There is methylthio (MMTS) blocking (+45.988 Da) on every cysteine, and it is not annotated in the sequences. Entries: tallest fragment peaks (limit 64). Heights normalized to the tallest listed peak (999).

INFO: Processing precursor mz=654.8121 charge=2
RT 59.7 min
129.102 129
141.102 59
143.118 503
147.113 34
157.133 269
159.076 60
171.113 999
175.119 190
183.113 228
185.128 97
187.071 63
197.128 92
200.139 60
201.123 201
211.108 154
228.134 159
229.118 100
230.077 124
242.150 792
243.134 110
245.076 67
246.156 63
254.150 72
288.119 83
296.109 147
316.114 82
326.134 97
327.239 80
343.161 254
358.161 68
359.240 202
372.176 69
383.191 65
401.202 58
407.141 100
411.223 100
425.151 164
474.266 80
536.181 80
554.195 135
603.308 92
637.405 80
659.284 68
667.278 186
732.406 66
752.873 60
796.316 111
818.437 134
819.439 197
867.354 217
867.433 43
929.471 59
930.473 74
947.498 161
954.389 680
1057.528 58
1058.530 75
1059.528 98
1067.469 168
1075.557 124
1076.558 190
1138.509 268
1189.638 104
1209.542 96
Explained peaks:
| m/z | ion |
|---|---|
| 129.102 | y1-H2O |
| 143.118 | a2 |
| 147.113 | y1 |
| 157.133 | internal AL-CO |
| 159.076 | internal SA |
| 171.113 | b2 |
| 183.113 | internal LS-H2O |
| 185.128 | internal AL |
| 201.123 | internal LS |
| 242.150 | b3 |
| 243.134 | internal EL |
| 288.119 | internal SAE |
| 296.109 | y2 |
| 372.176 | internal ELE |
| 401.202 | internal LSAE |
| 407.141 | y3-H2O |
| 425.151 | y3 |
| 536.181 | y4-H2O |
| 554.195 | y4 |
| 667.278 | y5 |
| 796.316 | y6 |
| 867.354 | y7 |
| 954.389 | y8 |
| 1067.469 | y9 |
| 1138.509 | y10 |
| 1209.542 | y11 |
Candidate: VAALSAELEECK [near certain]
Modifications: only the fixed ones
Elemental formula: C54H93N13O20S2
Error: -0.4 ppm
Matched intensity: 60%
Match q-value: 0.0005
Source protein: Paramyosin (unc-15, P10567)
Position in protein: 606-617
Organism: Caenorhabditis elegans
Measured neutral mass: 1307.610 Da
Order taken from the database: none

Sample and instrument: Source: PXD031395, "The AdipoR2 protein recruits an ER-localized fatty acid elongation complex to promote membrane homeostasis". The study covers Caenorhabditis elegans and Homo sapiens. Experimental condition: material: whole worms; genotype: HA::PAQR-2 (endogenous tag); extract: anti-HA immunoprecipitate; method: Q Exactive HF, HCD. The proteins were cleaved with trypsin. Precursors were fragmented using HCD.